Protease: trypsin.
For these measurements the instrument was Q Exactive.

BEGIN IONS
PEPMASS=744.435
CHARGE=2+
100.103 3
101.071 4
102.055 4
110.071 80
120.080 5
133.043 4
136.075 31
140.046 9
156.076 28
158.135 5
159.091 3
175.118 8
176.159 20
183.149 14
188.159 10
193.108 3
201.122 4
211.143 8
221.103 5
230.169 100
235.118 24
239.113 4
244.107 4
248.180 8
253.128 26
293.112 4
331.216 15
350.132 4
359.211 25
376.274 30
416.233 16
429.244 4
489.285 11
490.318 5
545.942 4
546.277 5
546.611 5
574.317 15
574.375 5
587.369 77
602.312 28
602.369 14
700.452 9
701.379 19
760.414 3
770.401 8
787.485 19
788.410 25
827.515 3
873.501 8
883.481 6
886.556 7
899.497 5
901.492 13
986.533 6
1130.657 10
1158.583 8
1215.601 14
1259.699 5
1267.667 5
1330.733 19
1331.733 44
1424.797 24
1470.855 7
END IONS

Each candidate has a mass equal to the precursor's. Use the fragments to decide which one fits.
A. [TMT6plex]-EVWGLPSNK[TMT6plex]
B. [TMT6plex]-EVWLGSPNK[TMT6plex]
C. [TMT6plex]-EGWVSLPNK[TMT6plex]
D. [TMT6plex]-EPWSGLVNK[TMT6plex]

C, i.e. [TMT6plex]-EGWVSLPNK[TMT6plex].

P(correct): 99%
Peaks accounted for: 102.055 is immonium E; 159.091 is immonium W; 230.169 is intact tag; 331.216 is a1; 359.211 is b1; 376.274 is y1; 416.233 is b2; 490.318 is y2; 574.317 is a3; 587.369 is y3; 602.312 is b3; 700.452 is y4; 701.379 is b4; 760.414 is a5; 770.401 is b5-H2O; 787.485 is y5; 788.410 is b5; 873.501 is a6; 883.481 is b6-H2O; 886.556 is y6; 901.492 is b6